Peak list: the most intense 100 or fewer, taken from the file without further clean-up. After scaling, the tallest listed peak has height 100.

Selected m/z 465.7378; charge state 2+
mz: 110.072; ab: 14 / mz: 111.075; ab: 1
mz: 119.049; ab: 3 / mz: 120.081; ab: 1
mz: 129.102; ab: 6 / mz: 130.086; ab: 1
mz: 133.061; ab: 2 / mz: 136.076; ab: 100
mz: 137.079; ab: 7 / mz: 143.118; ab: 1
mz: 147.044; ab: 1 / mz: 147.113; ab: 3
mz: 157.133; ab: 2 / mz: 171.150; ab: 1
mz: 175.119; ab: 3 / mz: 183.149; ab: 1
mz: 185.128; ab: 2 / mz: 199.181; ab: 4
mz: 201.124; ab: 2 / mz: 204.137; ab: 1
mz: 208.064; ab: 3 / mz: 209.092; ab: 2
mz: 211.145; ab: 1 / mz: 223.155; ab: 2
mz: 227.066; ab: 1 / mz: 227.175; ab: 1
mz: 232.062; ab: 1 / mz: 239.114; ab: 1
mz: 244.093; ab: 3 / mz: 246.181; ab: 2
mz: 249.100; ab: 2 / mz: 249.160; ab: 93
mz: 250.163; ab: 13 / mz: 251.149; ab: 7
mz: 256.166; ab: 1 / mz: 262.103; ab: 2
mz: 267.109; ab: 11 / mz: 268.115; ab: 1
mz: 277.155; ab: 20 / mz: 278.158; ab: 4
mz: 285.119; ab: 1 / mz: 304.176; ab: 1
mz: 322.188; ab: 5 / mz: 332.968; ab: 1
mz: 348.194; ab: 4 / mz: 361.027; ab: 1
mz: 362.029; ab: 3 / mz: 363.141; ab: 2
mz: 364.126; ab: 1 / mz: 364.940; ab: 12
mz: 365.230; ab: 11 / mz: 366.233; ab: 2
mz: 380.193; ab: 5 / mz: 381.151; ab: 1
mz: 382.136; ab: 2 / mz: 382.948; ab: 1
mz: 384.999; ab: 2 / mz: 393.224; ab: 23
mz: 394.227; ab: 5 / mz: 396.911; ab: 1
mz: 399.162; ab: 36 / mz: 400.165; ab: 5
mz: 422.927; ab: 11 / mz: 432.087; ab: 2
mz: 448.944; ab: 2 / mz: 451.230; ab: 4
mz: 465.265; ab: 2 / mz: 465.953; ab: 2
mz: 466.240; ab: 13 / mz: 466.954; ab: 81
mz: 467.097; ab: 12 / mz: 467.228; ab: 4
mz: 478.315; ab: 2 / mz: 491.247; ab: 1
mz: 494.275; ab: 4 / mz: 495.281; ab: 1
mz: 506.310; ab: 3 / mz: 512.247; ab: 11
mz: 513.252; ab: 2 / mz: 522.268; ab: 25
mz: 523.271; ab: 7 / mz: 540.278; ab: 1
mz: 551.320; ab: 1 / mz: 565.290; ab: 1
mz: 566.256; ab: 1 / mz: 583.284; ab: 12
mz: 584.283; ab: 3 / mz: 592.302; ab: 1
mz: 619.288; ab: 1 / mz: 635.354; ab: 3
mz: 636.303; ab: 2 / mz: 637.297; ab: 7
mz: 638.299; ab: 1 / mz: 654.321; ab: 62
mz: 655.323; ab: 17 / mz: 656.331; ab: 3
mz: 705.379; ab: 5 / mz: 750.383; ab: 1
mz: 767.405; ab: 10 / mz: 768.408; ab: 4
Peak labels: 136.076 -> Y immonium | 249.160 -> a2 | 654.321 -> y6 | 399.162 -> y3 | 393.224 -> int. AALH | 277.155 -> b2 | 655.323 -> y6 isotope | 110.072 -> H immonium | 250.163 -> a2 isotope | 583.284 -> y5 | 267.109 -> int. HE | 512.247 -> y4 | 767.405 -> y7 | 637.297 -> y6-17 | 137.079 -> Y immonium isotope | 251.149 -> int. LH | 400.165 -> y3 isotope | 322.188 -> int. ALH | 380.193 -> int. LHE | 394.227 -> int. AALH isotope | 451.230 -> int. ALHE | 348.194 -> b3 | 768.408 -> y7 isotope | 278.158 -> b2 isotope | 584.283 -> y5 isotope | 244.093 -> y2-18 | 656.331 -> y6 2nd isotope | 513.252 -> y4 isotope | 382.136 -> y3-17 | 223.155 -> int. LH-28 | 249.100 -> int. HE-18 | 185.128 -> int. LA | 157.133 -> int. LA-28 | 262.103 -> y2 | 133.061 -> y1 | 239.114 -> int. HE-28 | 638.299 -> y6-17 isotope | 256.166 -> int. LAA | 381.151 -> y3-18 | 566.256 -> y5-17 | 268.115 -> int. HE isotope | 111.075 -> H immonium isotope | 750.383 -> y7-17
Suggested sequence: YLAALHEN (confidence 99%)
Mods: none | Elemental formula: C42H63N11O13 | Calculated monoisotopic mass: 929.4607 Da | Precursor mass error: +0.4 ppm | Matched intensity: 66% | Backbone bonds with an ion: 7 of 7 | Protein: Coiled-coil domain-containing protein 22 (CCDC22, O60826) | Residues: 559-566 | Protein's organism: Homo sapiens

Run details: Organism: Homo sapiens. The experiment used HCD for fragmentation.